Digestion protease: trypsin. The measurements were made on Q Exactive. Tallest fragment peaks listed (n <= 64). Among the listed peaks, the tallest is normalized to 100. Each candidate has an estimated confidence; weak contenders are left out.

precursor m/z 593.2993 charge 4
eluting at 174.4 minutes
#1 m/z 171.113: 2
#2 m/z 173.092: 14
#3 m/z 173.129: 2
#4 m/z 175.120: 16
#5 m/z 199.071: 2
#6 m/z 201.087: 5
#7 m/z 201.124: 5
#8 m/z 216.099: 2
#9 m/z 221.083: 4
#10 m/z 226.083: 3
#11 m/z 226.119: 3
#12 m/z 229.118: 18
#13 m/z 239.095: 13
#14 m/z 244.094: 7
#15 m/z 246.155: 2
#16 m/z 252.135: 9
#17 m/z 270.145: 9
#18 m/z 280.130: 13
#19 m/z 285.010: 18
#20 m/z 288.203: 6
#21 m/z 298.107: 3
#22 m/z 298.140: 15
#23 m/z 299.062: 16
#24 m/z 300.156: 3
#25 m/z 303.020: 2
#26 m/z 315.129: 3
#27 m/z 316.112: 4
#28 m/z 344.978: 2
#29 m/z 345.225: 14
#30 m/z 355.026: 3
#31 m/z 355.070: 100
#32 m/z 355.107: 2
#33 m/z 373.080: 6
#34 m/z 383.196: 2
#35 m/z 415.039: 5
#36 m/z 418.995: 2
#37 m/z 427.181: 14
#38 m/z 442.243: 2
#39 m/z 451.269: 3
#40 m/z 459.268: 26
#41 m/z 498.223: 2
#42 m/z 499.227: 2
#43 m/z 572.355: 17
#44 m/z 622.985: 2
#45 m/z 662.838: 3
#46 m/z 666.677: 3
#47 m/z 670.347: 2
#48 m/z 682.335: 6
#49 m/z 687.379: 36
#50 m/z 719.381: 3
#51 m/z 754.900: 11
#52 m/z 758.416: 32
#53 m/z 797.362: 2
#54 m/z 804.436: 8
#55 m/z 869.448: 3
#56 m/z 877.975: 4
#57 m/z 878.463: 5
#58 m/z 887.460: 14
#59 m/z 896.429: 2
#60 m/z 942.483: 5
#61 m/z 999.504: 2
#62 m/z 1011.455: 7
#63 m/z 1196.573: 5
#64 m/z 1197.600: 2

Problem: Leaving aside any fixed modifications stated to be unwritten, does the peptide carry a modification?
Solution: Yes. What should be reported: carbamidomethylation on K12 and carbamidomethylation on C16.

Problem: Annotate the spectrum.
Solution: 173.09 = b2, 175.12 = y1, 226.12 = b3-H2O, 288.20 = y2, 451.27 = y3, 662.84 = y10++, 666.68 = y16+++, 682.34 = y5, 719.38 = y11++, 754.90 = y12++, 797.36 = y6, 804.44 = y13++, 869.45 = y14-NH3++, 877.98 = y14++, 896.43 = y7, 942.48 = y15++, 999.50 = y16++, 1011.46 = y8, 1196.57 = y9

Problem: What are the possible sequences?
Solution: ATAENEFVALKK(cam)DVDC(cam)AYLR (confidence 85%) / ATAENEFVALK(cam)KDVDC(cam)AYLR (confidence 5%)

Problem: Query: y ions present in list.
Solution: y1, y2, y3, y5, y6, y7, y8, y9, y10, y11, y12, y13, y14, y15 and y16.